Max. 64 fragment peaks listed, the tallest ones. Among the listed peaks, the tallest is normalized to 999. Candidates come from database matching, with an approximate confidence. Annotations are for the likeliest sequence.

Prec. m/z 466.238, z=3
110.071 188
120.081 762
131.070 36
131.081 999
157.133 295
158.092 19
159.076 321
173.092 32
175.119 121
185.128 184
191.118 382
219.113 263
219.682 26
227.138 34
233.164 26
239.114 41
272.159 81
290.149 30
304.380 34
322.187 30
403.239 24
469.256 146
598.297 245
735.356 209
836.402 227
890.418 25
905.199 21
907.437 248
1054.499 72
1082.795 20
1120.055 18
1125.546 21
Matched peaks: 110.07 immonium H | 120.08 immonium F | 131.08 a2 | 157.13 internal AL-CO | 158.09 y1-NH3 | 159.08 b2 | 173.09 internal AT | 175.12 y1 | 185.13 internal AL | 191.12 internal AF-CO | 219.11 internal AF | 239.11 internal TH | 272.16 b3 | 290.15 internal AFA | 322.19 y2 | 469.26 y3 | 598.30 y4 | 735.36 y5 | 836.40 y6 | 890.42 y7-NH3 | 907.44 y7 | 1054.50 y8 | 1125.55 y9
Top hit: SALAFATHEFFR
Probability: 0.99
Mods: none | Theoretical neutral mass: 1395.6935 Da | Cleavages seen: 10 of 11 | Precursor neutral mass: 1395.692 Da

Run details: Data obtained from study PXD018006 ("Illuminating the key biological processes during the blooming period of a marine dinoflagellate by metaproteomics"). Taxon: Prorocentrum donghaiense. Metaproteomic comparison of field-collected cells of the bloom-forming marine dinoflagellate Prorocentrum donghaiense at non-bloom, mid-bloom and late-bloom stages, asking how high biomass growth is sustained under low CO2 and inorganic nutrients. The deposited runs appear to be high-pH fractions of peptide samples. Recorded for this sample: material: cells (field phytoplankton); setting: coastal sea, dinoflagellate bloom area; extract: tryptic peptides, high-pH reversed-phase fraction. Proteolytic enzyme: trypsin. Acquisition: HCD on Q Exactive HF.